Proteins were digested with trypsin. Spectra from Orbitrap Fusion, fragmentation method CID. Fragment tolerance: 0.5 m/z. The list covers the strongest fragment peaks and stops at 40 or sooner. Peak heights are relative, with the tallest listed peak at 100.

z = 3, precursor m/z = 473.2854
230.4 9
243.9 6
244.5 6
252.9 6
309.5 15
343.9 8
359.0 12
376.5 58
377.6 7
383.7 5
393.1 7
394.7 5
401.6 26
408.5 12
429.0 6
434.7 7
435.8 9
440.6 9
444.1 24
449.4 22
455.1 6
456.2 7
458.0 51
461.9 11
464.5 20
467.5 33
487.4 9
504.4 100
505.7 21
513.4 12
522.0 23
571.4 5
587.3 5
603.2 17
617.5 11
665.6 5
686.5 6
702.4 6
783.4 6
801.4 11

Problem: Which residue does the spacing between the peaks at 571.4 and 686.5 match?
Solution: The residue matching the gap of 115.1 is aspartate (D), residue mass 115.0.

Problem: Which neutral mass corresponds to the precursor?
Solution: The neutral mass is 1416.834 Da, from (m/z − 1.00728) × 3.

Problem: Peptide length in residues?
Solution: Length: 8 residues.

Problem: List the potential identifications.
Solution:
* VNK[+229.1629]DDIQK[+229.1629] [secure, 98%]

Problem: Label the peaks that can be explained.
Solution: 252.9 is y2++, 309.5 is y3++, 343.9 is b4++, 376.5 is y1, 377.6 is y1 isotope, 401.6 is b5++, 440.6 is y7+++, 458.0 is b6++, 467.5 is precursor-H2O+++, 487.4 is y2-NH3, 504.4 is y2, 522.0 is b7++, 571.4 is b3, 603.2 is y6++, 617.5 is y3, 686.5 is b4, 783.4 is b5-H2O, 801.4 is b5

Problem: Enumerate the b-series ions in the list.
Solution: b3, b4, b5, b6 and b7.

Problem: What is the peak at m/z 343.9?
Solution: The ion b4++ gives the peak at m/z 343.9; it corresponds to the first 4 residues (VNKD), charge 2+.

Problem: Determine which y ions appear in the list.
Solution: y1, y2, y3, y6 and y7.

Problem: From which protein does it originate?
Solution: Myosin-10 (Myh10, Q61879), residues 71 to 78 (other genes whose proteins hold it: 1).